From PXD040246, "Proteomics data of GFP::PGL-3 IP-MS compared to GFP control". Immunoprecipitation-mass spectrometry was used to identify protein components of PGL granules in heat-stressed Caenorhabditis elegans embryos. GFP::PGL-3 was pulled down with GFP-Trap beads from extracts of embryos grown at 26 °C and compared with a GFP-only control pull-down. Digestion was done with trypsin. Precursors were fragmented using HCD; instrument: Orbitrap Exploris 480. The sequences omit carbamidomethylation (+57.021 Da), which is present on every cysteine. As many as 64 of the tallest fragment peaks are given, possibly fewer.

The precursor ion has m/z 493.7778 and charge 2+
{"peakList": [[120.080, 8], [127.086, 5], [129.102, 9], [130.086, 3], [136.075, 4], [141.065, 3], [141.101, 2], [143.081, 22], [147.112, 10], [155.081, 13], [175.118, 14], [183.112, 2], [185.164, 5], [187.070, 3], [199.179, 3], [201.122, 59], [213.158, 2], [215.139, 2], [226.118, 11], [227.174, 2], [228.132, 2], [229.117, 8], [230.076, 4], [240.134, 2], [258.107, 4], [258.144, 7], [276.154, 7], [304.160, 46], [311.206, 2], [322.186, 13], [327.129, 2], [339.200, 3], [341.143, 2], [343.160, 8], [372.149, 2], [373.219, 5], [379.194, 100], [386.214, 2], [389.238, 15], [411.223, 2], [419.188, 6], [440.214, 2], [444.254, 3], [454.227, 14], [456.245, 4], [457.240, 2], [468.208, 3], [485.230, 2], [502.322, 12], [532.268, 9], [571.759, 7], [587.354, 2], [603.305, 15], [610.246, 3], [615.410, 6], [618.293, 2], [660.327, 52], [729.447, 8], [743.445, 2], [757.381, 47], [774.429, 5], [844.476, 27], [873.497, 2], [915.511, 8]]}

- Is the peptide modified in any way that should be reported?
  No, none to report.

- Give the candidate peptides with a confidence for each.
  #1 AADNLILEK | very high

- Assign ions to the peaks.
  844.48 y_7 | 143.08 b_2 | 389.24 y_3 | 502.32 y_4 | 147.11 y_1 | 129.10 y_1-H2O | 915.51 y_8 | 343.16 int DNL | 729.45 y_6 | 258.14 y_2-H2O | 276.15 y_2 | 615.41 y_5 | 456.25 int DNLI | 258.11 b_3 | 468.21 b_5-NH3 | 130.09 y_1-NH3 | 485.23 b_5 | 457.24 a_5 | 372.15 b_4